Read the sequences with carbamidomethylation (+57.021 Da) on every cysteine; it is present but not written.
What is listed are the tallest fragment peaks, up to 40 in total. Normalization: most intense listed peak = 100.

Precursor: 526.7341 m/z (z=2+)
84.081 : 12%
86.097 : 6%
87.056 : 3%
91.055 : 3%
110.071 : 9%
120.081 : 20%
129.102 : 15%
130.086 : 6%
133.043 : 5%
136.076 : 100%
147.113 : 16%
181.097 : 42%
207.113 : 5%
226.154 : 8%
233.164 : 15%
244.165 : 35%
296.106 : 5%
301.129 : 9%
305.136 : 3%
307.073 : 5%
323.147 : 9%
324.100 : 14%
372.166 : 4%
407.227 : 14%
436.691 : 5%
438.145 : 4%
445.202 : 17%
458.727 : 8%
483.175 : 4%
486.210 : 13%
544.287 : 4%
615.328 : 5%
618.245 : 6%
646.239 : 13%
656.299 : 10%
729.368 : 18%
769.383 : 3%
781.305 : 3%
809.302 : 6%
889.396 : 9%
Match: YCNAHYPK, probability 0.99
Modified residues: only the fixed ones
Monoisotopic mass: 1051.4546 Da
Share of listed intensity explained: 76%
Backbone bonds with an ion: 7 of 7
From protein: LIM and SH3 domain protein 1 (LASP1, Q14847)
Organism: Homo sapiens
Assigned peaks: y1 at 147.113 | y2 at 244.165 | y3 at 407.227 | y4 at 544.287 | y5 at 615.328 | y6 at 729.368 | y7 at 889.396 | y7(2+) at 445.202 | b2 at 324.100 | b3 at 438.145 | b5 at 646.239 | b6 at 809.302 | y1-H2O at 129.102 | y1-NH3 at 130.086 | y2-H2O at 226.154 | y7-NH3(2+) at 436.691 | a2 at 296.106 | a5 at 618.245 | a6 at 781.305 | int HY at 301.129 | int NAH at 323.147 | int AHY at 372.166 | int CNAH at 483.175 | int NAHY at 486.210 | K-NH3 immonium at 84.081 | N immonium at 87.056 | H immonium at 110.071 | C(cam) immonium at 133.043 | Y immonium at 136.076

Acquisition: The sample was taken from Homo sapiens. Experimental condition: material: peripheral blood mononuclear cell nuclear extract; treatment: none (nuclear proteome); extract: nuclear extract, FASP digest; method: label-free, SAX fractionation; fraction: SAX pH 6. Fragmentation = HCD.